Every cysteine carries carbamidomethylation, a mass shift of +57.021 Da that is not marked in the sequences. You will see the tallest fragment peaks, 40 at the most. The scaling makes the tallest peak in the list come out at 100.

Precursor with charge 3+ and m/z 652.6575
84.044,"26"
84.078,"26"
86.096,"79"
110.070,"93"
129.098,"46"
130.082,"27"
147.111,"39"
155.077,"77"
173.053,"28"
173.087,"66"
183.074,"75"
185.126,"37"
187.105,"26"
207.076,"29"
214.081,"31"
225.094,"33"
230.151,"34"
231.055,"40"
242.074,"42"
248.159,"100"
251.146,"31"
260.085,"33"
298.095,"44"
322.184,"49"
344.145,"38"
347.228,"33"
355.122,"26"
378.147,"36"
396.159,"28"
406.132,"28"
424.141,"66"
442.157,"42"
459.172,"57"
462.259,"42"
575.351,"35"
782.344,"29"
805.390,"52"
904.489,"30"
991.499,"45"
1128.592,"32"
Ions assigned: y2 at 248.159; H immonium at 110.070; L/I immonium at 86.096; b2-H2O at 183.074; int(N(+0.98)DLD) at 459.172; y7 at 805.390; int(ALH) at 322.184; y9 at 991.499; y4 at 462.259; b5-H2O at 442.157; y1 at 147.111; int(N(+0.98)DL) at 344.145; int(IA) at 185.126; y5 at 575.351; y2-H2O at 230.151; y3 at 347.228; int(DGS) at 260.085; int(SV) at 187.105; b4-H2O at 355.122; E-H2O immonium at 84.044
Proposed peptide: EADGSIAALHSVN(+0.98)DLDVTK
Estimated probability: 0.85
Molecular formula: C82H134N22O33
Intensity explained: 56%
Backbone bonds with an ion: 7 of 18
From protein: Flagellin (hag, P02968)
Protein positions: 183-201
Organism: Bacillus subtilis

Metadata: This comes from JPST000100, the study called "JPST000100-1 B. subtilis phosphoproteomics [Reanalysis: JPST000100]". This one is from Bacillus subtilis. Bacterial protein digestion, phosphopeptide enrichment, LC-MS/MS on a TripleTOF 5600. Conditions of this sample: extract: phosphopeptide enrichment. Digestion enzyme: trypsin. For these measurements the instrument was TripleTOF 5600.